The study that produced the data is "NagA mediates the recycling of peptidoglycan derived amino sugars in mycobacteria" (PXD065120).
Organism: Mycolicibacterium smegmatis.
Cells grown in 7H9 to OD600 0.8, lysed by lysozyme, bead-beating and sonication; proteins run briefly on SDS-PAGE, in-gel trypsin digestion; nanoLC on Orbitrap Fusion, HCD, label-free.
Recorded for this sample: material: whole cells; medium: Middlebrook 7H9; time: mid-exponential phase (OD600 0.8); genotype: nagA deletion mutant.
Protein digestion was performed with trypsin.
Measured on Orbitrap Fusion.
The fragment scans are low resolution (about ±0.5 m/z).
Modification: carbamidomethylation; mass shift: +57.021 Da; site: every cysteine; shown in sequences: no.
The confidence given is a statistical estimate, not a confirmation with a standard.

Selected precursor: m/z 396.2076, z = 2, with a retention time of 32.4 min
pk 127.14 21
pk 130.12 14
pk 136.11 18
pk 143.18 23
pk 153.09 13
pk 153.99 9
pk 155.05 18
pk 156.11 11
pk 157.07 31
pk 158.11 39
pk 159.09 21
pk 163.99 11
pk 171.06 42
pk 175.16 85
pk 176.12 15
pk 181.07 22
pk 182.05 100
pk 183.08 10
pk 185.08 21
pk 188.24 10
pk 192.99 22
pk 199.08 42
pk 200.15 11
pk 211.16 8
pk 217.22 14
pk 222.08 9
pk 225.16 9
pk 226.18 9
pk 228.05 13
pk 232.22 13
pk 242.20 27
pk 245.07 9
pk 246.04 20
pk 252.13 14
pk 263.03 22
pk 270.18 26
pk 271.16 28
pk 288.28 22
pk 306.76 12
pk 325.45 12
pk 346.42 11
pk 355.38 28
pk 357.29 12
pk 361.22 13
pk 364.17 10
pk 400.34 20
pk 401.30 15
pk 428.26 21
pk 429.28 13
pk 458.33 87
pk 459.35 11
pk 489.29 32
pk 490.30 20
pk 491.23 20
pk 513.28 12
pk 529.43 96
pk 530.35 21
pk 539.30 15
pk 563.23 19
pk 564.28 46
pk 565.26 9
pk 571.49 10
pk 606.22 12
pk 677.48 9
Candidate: DM[+15.9949]AGLLR (very high)
Modified residues: oxidation on M2
Mass error: -0.1 ppm
Matched intensity: 32%
Cleavages seen: 5 of 6
Precursor neutral mass: 790.401 Da
Ion assignments: 529.43 y(5); 458.33 y(4); 175.16 y(1); 158.11 y(1)-NH3; 157.07 y(1)-H2O; 270.18 y(2)-H2O; 288.28 y(2); 263.03 b(2); 530.35 y(5) isotope; 401.30 y(3); 459.35 y(4) isotope; 245.07 b(2)-H2O